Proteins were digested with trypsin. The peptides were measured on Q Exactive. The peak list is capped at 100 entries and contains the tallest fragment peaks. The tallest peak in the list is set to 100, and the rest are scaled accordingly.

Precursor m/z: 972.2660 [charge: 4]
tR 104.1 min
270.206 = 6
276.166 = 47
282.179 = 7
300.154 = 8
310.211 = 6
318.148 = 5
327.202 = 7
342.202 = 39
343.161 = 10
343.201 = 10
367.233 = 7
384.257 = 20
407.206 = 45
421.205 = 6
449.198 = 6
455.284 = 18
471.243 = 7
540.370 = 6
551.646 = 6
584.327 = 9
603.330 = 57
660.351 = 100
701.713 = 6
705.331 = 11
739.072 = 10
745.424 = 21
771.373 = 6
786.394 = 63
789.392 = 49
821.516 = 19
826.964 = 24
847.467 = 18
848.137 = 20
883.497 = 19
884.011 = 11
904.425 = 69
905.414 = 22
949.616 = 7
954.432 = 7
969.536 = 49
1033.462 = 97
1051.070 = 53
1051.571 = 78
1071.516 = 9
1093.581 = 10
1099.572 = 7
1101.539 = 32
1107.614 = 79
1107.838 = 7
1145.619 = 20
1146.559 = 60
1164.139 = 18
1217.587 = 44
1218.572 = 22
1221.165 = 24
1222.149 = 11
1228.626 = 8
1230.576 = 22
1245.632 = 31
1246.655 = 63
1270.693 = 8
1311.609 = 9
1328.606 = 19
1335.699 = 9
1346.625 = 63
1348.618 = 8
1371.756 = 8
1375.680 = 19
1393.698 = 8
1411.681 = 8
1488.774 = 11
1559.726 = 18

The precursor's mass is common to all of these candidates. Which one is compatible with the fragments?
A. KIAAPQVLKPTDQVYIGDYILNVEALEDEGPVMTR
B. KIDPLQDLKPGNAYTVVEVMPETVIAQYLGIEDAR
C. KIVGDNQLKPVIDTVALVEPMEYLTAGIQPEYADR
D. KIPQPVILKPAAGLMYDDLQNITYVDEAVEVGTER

Selected: A, KIAAPQVLKPTDQVYIGDYILNVEALEDEGPVMTR. Tally of matched b and y ions: 24 for A, 0 for B, 0 for C and 1 for D.

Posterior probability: 99%
Annotation: y2+ (276.17), y3+ (407.21), y5+ (603.33), y6+ (660.35), y7+ (789.39), y8+ (904.43), y9+ (1033.46), y10+ (1146.56), y11+ (1217.59), y12+ (1346.63), y14+ (1559.73), b4+ (384.26), b8+ (821.52), b9+ (949.62), b15++ (826.96), b15+++ (551.65), b16++ (883.50), b18++ (969.54), b19++ (1051.07), b20++ (1107.61), b21++ (1164.14), b22++ (1221.17), b23++ (1270.69), b23+++ (847.47), y7-H2O+ (771.37), y12-H2O+ (1328.61), y25-H2O++ (1411.68), b4-NH3+ (367.23), VEA internal (300.15), KPT internal (327.20), DQV internal (343.16), b19++ 13C (1051.57)